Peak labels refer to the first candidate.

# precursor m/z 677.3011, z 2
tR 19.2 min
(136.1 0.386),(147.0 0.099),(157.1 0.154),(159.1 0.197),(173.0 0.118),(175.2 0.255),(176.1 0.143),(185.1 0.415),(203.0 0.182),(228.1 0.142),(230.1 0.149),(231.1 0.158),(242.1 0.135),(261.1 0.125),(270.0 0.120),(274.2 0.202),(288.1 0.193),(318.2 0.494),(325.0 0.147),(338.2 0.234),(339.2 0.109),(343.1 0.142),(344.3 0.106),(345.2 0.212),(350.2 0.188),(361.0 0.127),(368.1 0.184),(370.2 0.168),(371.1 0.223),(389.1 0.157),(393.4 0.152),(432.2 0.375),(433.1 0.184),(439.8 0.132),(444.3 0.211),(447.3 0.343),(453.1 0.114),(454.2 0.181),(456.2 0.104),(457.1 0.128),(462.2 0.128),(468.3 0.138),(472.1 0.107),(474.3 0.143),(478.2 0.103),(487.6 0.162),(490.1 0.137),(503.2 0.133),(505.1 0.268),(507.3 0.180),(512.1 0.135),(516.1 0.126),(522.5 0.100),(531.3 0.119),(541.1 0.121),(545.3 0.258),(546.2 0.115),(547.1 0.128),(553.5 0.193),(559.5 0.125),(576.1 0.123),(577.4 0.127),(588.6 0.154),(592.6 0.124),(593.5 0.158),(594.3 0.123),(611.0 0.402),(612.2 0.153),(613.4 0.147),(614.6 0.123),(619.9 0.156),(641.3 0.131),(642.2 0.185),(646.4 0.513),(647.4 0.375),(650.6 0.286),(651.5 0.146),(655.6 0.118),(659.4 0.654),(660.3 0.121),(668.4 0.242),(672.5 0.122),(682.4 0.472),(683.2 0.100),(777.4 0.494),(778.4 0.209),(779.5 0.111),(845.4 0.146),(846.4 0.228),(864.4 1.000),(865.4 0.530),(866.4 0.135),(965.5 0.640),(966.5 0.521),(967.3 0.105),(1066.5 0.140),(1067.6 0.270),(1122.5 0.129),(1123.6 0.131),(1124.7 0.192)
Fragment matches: y9 (864.4) | y10 (965.5) | y9 M+1 (865.4) | y7 (646.4) | y8 (777.4) | y4 (318.2) | y5 (432.2) | y6 (545.3) | prec-H2O++ (668.4) | b4-H2O (371.1) | y8 M+1 (778.4) | b3 (288.1) | a2 (203.0) | b2 (231.1) | b4 (389.1) | y11 (1066.5) | b5 (490.1) | y12 (1123.6) | a5 (462.2) | y3 (261.1) | b3-H2O (270.0) | y6 M+1 (546.2) | b5-H2O (472.1) | y1 (147.0)
Ranked matches:
#1 DN(+0.98)GTTSMTLNGGGK, 0.98
Mods: deamidation on N2; Molecular formula: C52H88N16O24S; Calculated monoisotopic mass: 1352.5878 Da; Precursor error: -0.1 ppm; Bonds covered: 11 of 13; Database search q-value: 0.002; From protein: Endo-1,4-beta-xylanase (Ccel_0750, B8I7X1); Neutral mass: 1352.588 Da; Residues whose order the peaks leave open: D1-N2

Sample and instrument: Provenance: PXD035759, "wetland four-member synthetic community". Sample details: organism: Ruminiclostridium cellulolyticum + Desulfovibrio vulgaris + Methanospirillum hungatei + Methanosaeta concilii; strain: H10 + Hildenborough + JF-1 + GP6; material: cells (quad-culture cell pellet); medium: modified VM medium with 10 g/L cellulose. Proteins were subjected to digestion with trypsin. These are HCD spectra acquired on LTQ Orbitrap Elite. Fragment tolerance: 0.5 m/z.